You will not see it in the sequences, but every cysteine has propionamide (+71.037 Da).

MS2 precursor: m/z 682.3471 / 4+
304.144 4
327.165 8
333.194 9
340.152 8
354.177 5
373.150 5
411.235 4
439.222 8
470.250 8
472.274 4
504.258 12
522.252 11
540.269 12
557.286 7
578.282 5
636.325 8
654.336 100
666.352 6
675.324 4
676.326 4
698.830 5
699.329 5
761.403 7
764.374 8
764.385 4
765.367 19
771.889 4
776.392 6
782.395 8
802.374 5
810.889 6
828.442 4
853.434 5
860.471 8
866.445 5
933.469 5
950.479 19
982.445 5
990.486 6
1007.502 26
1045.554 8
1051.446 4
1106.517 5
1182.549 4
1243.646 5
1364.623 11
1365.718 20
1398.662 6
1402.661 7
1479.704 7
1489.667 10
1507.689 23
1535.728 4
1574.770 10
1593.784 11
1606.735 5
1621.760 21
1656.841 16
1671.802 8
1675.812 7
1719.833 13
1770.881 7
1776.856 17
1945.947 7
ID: [-17.0265]-QVEVTVHKGDECQLVGPAQPSHWK (prob. 99%)
Modifications: cyclisation to pyroglutamate on the N-terminus
Elemental formula: C120H184N34O37S
Share of listed intensity explained: 57%
Bond coverage: 14 of 23
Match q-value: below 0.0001
Source protein: Plectin (PLEC, Q15149)
Location: 954-977
Protein's organism: Homo sapiens
Order not fixed by the main ion series: Q1-E3, V6-H7, K8-Q13, W23-K24
Peak assignments: y2+ at 333.194; b3+ at 340.152; internal GPAQ at 354.177; b4+ at 439.222; y3+ at 470.250; y9++ at 504.258; b5-H2O+ at 522.252; b5+ at 540.269; y4+ at 557.286; y5-H2O+ at 636.325; y5+ at 654.336; y6-H2O+ at 764.385; y6-NH3+ at 765.367; b7+ at 776.392; y6+ at 782.395; b14-NH3++ at 802.374; b14++ at 810.889; y7+ at 853.434; y8-NH3+ at 933.469; y8+ at 950.479; y9-NH3+ at 990.486; y9+ at 1007.502; b13-H2O+ at 1489.667; b13+ at 1507.689; b15+ at 1719.833; b16+ at 1776.856

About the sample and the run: The sample was obtained from Homo sapiens. Digestion of the proteins employed trypsin. The instrument was timsTOF Pro.